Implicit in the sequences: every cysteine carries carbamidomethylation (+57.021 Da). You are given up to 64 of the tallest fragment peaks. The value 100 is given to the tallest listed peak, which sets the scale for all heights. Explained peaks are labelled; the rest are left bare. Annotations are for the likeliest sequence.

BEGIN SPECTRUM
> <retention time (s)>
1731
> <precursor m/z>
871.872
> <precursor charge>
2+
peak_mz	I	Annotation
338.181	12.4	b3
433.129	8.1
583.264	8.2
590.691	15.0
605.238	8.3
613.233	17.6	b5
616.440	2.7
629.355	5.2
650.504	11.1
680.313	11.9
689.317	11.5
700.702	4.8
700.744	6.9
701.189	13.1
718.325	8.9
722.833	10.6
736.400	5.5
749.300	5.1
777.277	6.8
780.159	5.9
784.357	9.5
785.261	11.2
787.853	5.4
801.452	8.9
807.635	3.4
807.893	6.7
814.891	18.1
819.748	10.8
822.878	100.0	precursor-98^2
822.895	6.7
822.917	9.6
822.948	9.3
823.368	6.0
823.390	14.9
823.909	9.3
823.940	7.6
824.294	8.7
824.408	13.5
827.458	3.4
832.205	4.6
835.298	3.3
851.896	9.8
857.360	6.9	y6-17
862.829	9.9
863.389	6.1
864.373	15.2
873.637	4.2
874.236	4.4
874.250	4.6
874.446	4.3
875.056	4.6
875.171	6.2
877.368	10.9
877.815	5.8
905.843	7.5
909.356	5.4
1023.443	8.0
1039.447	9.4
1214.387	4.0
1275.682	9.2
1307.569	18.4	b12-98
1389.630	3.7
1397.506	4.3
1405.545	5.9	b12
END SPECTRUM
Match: IHSDCAANQQVT(ph)YR
Conf.: weak, 45%
Could also be: IHSDCAANQQVTY(ph)R (very weak, 10%); other (weak, 45%)
Measured neutral mass: 1741.729 Da

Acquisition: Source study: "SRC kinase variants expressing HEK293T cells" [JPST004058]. This sample is of Homo sapiens origin. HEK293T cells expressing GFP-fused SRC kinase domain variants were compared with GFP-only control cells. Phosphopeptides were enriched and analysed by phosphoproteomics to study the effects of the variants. Lysate digested with EasyPep Mini kit; phosphopeptides enriched with High-Select TiO2 kit; LC-MS/MS. Experimental condition: strain: HEK293T; material: cell lysate; extract: TiO2 phosphopeptide enrichment. Digestion of the proteins employed trypsin.